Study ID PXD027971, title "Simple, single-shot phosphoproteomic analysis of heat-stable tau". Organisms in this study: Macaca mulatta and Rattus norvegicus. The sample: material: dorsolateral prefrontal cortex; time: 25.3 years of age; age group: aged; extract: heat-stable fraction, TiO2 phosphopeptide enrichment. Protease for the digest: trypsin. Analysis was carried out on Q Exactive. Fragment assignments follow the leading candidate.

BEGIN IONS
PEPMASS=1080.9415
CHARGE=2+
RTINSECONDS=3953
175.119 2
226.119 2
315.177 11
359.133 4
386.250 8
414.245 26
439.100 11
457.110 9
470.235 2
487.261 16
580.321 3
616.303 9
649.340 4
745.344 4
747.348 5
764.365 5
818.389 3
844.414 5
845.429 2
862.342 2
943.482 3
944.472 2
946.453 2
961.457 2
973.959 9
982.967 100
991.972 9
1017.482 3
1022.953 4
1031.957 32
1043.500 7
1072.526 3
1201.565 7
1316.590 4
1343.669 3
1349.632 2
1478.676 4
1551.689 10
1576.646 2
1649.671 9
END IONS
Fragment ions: {"y1 +R": 175.119, "y4 +PQS": 487.261, "y5 +E": 616.303, "y6 +E": 745.344, "y7 +V": 844.414, "y8 +V": 943.482, "y9 +E": 1072.526, "y10 +E": 1201.565, "y11 +D": 1316.590, "b3 +ASR": 315.177, "b4 +V": 414.245, "y4-NH3": 470.235, "y14-H3PO4": 1649.671, "b6-H3PO4": 580.321, "b8-H3PO4": 862.342, "b14-H3PO4": 1576.646, "a4": 386.250, "p-H3PO4²⁺": 1031.957}
Peptide call: ASRVPS[Phospho]S[Phospho]DEEVVEEPQSR 0.99
Mods: phosphorylation on S6 and phosphorylation on S7
Elemental formula: C81H135N25O40P2
Error: -4.1 ppm
Explained intensity: 42%
Cleavages seen: 11 of 17
Order taken from the database: A1-R3, P5-S7, P15-S17